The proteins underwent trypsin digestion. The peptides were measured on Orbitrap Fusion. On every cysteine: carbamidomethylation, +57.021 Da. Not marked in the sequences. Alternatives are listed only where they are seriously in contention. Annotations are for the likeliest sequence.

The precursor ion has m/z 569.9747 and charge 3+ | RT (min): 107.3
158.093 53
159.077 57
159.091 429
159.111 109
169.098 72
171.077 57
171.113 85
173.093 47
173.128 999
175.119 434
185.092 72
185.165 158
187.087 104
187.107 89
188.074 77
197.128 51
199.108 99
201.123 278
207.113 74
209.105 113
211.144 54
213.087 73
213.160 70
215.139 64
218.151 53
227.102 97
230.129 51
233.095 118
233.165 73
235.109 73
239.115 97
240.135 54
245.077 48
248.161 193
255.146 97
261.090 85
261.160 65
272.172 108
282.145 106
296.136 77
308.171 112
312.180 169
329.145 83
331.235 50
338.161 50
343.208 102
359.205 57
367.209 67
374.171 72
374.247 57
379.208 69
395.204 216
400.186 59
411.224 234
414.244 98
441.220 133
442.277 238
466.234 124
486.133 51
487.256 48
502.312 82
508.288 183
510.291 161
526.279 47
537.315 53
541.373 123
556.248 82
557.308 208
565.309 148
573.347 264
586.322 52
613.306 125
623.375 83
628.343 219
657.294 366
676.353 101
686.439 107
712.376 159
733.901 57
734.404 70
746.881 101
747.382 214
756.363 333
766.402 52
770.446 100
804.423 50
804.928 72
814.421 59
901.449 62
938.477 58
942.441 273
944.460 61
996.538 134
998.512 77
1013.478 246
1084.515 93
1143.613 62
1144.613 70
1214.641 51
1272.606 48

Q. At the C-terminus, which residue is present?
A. Lysine (K)

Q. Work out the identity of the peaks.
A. 159.111 a2 | 169.098 b2-H2O | 187.107 b2 | 240.135 b3-H2O | 248.161 y2 | 411.224 y3 | 510.291 y4 | 537.315 a6 | 565.309 b6 | 623.375 y5 | 676.353 y11++ | 712.376 b7 | 770.446 y6 | 804.928 y14++ | 938.477 b9 | 996.538 y8 | 1143.613 y9 | 1144.613 y9 isotope | 1214.641 y10

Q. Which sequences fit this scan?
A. VSAVHAFPEFLVYTK (99%)

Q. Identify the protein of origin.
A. TRAP dicarboxylate transporter, DctP subunit, putative (SPO1465, Q5LTE9, Ruegeria pomeroyi), residues 35 to 49.

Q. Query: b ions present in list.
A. b2, b6, b7 and b9.

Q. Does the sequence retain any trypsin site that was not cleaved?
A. None.